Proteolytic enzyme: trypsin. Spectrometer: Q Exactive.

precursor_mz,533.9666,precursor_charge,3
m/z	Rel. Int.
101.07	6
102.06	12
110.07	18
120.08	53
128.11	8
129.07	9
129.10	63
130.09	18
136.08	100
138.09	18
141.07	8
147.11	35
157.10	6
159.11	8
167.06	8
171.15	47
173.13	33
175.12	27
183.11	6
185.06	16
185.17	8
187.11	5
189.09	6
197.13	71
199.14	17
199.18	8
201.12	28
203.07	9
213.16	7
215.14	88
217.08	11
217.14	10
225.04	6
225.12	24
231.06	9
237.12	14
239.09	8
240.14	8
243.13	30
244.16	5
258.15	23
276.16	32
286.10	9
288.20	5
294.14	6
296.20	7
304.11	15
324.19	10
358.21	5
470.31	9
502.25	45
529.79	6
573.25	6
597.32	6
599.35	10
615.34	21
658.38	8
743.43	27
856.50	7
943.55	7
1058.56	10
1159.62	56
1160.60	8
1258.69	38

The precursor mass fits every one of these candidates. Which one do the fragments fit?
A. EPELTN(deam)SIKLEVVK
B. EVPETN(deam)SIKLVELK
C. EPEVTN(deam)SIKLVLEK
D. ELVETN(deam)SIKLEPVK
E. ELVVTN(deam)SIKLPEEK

The answer is E.

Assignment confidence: 0.99
Ions assigned: 102.06 a1, 129.10 y1-H2O, 130.09 y1-NH3, 147.11 y1, 215.14 a2, 225.12 b2-H2O, 243.13 b2, 258.15 y2-H2O, 276.16 y2, 286.10 int. TN(deam)S-H2O, 304.11 int. TN(deam)S, 324.19 b3-H2O, 502.25 y4, 529.79 y9++, 597.32 y5-H2O, 615.34 y5, 743.43 y6, 943.55 y8, 1058.56 y9, 1159.62 y10, 1258.69 y11